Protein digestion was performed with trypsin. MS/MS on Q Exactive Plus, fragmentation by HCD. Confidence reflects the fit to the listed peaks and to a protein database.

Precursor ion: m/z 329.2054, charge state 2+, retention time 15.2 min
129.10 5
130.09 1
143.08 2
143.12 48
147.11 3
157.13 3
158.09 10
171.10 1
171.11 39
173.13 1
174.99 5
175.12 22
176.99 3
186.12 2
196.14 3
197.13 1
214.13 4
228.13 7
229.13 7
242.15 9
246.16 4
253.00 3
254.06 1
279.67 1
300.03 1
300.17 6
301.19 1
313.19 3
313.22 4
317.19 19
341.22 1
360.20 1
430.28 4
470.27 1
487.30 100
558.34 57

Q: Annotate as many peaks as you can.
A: 143.08 is int AA, 143.12 is a(2), 158.09 is y(1)-17, 171.11 is b(2), 175.12 is y(1), 229.13 is y(2)-17, 242.15 is b(3), 246.16 is y(2), 279.67 is y(6)^2, 300.17 is y(3)-17, 313.19 is int AAVA, 313.22 is a(4), 317.19 is y(3), 341.22 is b(4), 470.27 is y(5)-17, 487.30 is y(5), 558.34 is y(6)

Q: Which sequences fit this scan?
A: VAAVAAR
Assignment confidence: 99%
Could also be: none found

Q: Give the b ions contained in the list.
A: b2, b3 and b4.

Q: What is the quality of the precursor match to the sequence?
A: Since the calculated m/z is 329.2058, the error works out to -1.1 ppm.